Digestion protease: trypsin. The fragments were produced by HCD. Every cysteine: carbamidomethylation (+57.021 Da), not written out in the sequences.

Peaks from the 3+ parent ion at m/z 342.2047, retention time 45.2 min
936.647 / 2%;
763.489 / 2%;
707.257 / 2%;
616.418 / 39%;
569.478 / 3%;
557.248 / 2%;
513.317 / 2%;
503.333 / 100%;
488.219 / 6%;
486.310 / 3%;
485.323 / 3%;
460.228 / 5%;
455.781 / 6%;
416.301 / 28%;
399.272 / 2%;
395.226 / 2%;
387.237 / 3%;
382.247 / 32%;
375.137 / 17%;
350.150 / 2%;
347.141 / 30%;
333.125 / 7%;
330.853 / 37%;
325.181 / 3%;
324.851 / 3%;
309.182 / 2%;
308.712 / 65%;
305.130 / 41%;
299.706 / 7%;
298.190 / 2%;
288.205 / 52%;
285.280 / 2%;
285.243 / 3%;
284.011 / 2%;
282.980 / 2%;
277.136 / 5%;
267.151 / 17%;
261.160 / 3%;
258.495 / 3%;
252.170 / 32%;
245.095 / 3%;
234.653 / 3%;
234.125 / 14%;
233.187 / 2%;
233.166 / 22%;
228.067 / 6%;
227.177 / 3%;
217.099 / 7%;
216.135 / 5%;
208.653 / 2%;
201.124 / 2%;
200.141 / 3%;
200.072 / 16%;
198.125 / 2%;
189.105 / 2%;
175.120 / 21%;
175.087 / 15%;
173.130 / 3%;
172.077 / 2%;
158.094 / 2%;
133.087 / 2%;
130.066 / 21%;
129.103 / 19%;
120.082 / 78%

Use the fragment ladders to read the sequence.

Since the precursor at m/z 342.2047 has charge 3+, its neutral mass is 1023.592 Da.

y series from the C-terminal end, starting value H2O + H+ (19.018):
y1 175.120: +156.102 = R
y2 288.205: +113.085 = L/I
y3 416.301: +128.096 = K
y4 503.333: +87.032 = S
y5 616.418: +113.085 = L/I
y6 763.489: +147.071 = F
Last y ion to whole peptide (MH+): 261.11 = a gap, perhaps F + N

From these steps alone: (261.11 Da)FLSKLR. I and L are not distinguished.

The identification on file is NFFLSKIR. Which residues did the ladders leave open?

Gap 261.11 -> NF (261.111)
The whole peptide comes to 1023.587 Da, against 1023.592 measured.

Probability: 99%
Fragment matches: 175.120 = y1, 288.205 = y2, 416.301 = y3, 208.653 = y3(2+), 503.333 = y4, 252.170 = y4(2+), 616.418 = y5, 308.712 = y5(2+), 763.489 = y6, 382.247 = y6(2+), 455.781 = y7(2+), 158.094 = y1-NH3, 399.272 = y3-NH3, 200.141 = y3-NH3(2+), 485.323 = y4-H2O, 486.310 = y4-NH3, 299.706 = y5-H2O(2+), 245.095 = b2-NH3, 234.125 = a2, 173.130 = internal-LS-CO, 198.125 = internal-SK-H2O, 201.124 = internal-LS, 216.135 = internal-SK, 233.166 = internal-FL-CO, 261.160 = internal-FL, 120.082 = immonium F